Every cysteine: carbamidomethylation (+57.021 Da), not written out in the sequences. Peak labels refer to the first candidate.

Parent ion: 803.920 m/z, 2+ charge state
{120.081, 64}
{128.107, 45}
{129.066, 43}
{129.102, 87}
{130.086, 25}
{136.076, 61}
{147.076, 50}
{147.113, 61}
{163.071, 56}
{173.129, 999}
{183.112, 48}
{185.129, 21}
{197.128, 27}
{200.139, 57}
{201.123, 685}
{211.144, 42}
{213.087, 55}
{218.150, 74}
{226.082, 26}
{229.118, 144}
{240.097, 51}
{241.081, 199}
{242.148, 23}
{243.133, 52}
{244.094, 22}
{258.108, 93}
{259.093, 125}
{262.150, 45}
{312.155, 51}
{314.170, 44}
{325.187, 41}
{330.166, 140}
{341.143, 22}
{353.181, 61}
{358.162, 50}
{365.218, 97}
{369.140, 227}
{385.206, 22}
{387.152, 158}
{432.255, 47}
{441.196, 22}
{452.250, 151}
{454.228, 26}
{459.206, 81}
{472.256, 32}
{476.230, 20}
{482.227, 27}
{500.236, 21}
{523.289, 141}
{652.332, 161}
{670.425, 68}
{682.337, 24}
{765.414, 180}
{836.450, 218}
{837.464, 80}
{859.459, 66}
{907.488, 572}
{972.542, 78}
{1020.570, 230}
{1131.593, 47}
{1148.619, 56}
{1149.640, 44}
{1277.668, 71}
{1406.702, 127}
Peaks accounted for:
| m/z | ion |
|---|---|
| 120.081 | imm F |
| 129.102 | y1-H2O |
| 130.086 | y1-NH3 |
| 147.113 | y1 |
| 173.129 | a2 |
| 183.112 | b2-H2O |
| 185.129 | internal LA |
| 200.139 | y2-H2O |
| 201.123 | b2 |
| 218.150 | y2 |
| 229.118 | internal VE |
| 240.097 | internal EQ-H2O |
| 241.081 | internal EE-H2O |
| 242.148 | internal QL |
| 243.133 | internal LE |
| 258.108 | internal EQ |
| 259.093 | internal EE |
| 312.155 | b3-H2O |
| 314.170 | internal ALE |
| 330.166 | b3 |
| 358.162 | internal VEE |
| 365.218 | y3 |
| 369.140 | internal EEQ-H2O |
| 385.206 | internal AALE |
| 387.152 | internal EEQ |
| 441.196 | b4-H2O |
| 452.250 | y4 |
| 459.206 | b4 |
| 500.236 | internal EEQL |
| 523.289 | y5 |
| 652.332 | y6 |
| 682.337 | b6-H2O |
| 765.414 | y7 |
| 836.450 | y8 |
| 907.488 | y9 |
| 1020.570 | y10 |
| 1131.593 | y11-NH3 |
| 1148.619 | y11 |
| 1277.668 | y12 |
Rank 1: TVEEQLAALEASFAK, 0.99
Modifications: none
Theoretical neutral mass: 1605.8250 Da
Bonds covered: 13 of 14
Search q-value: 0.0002
Neutral mass: 1605.825 Da
Order taken from the database: T1-V2

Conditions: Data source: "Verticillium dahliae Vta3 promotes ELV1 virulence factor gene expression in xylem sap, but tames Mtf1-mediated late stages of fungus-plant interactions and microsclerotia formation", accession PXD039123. Species sampled: Verticillium dahliae JR2. Mycelium grown 5 days in potato dextrose medium; protein extraction, GFP-Trap agarose pull-down, chloroform-methanol extraction, trypsin digest with RapiGest, StageTip cleanup; nanoLC-MS/MS on Q Exactive HF (HCD), MaxQuant/Perseus label-free analysis. Proteins were subjected to digestion with trypsin. Measured on Q Exactive HF. Peaks come from MaxQuant's processed lists, in which most multiply charged fragments are given as 1+.